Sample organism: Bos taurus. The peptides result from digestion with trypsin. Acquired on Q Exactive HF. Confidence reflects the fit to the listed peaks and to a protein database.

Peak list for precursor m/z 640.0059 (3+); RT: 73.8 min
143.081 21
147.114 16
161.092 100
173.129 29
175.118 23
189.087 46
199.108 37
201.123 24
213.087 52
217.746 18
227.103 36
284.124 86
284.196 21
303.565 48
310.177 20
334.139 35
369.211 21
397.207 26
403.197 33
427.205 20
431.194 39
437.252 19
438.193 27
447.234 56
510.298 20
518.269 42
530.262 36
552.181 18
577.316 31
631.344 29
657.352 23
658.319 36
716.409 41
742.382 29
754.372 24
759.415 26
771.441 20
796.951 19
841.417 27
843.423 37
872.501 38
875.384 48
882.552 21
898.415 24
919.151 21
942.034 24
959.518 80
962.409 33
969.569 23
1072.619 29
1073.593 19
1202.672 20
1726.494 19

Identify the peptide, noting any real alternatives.
  TSPDAFVQLSLQLAHYK	firm, 99%

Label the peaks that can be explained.
161.092 is a2, 284.124 is internal PDA, 959.518 is y8, 447.234 is y3, 189.087 is b2, 518.269 is y4, 431.194 is internal PDAF, 872.501 is y7, 658.319 is internal PDAFVQ, 530.262 is internal PDAFV, 334.139 is internal DAF, 577.316 is y15^3, 631.344 is y5, 742.382 is y6-NH3, 1072.619 is y9, 759.415 is y6, 310.177 is y2, 147.114 is y1